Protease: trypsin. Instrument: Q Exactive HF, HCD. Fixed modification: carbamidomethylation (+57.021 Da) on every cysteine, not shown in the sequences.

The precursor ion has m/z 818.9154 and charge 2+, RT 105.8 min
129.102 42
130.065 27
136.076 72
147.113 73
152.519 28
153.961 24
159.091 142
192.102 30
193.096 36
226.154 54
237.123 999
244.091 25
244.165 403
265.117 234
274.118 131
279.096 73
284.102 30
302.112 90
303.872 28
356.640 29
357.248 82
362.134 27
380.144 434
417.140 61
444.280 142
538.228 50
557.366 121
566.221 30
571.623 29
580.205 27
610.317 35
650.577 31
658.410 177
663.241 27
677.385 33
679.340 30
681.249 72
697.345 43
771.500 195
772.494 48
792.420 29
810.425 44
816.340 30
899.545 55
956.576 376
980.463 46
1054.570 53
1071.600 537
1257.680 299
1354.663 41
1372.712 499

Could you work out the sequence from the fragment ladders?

The 2+ precursor at m/z 818.9154 corresponds to a neutral mass of 1635.816 Da.

Reading the y ions from the C-terminus, with water plus a proton (19.018) as the start:
y1 147.113: +128.095 = K
y2 244.165: +97.052 = P
y3 357.248: +113.083 = L/I
y4 444.280: +87.032 = S
y5 557.366: +113.086 = L/I
y6 658.410: +101.044 = T
y7 771.500: +113.090 = L/I
y8 899.545: +128.045 = Q
y9 956.576: +57.031 = G
y10 1071.600: +115.024 = D
y11 1257.680: +186.080 = W
y12 1372.712: +115.032 = D
From the last y ion to the whole peptide (MH+): 264.11 = tentatively T + Y, order unknown

With a proton (1.007) as the starting point, the b ladder from the N-terminus reads:
b2 265.117: +264.110 = tentatively T + Y, order unknown
b3 380.144: +115.027 = D
b4 566.221: +186.077 = W
b5 681.249: +115.028 = D

These steps get as far as <264.110>DWDGQLTLSLPK, leaving the gaps open. Any L could be I.

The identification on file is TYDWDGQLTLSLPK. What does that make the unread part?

TY accounts for the 264.110 gap (calc. 264.111).
The peptide's calculated mass is 1635.814 Da.

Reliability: almost certain
Explained peaks: y1 = 147.113; y2 = 244.165; y3 = 357.248; y4 = 444.280; y5 = 557.366; y6 = 658.410; y7 = 771.500; y8 = 899.545; y9 = 956.576; y10 = 1071.600; y11 = 1257.680; y12 = 1372.712; b2 = 265.117; b3 = 380.144; b4 = 566.221; b5 = 681.249; y1-H2O = 129.102; y2-H2O = 226.154; y10-NH3 = 1054.570; b3-H2O = 362.134; b5-H2O = 663.241; a2 = 237.123; a4 = 538.228; internal DW-CO = 274.118; internal YD = 279.096; internal DW = 302.112; internal DWD = 417.140; internal YDWD = 580.205; imm(Y) = 136.076; imm(W) = 159.091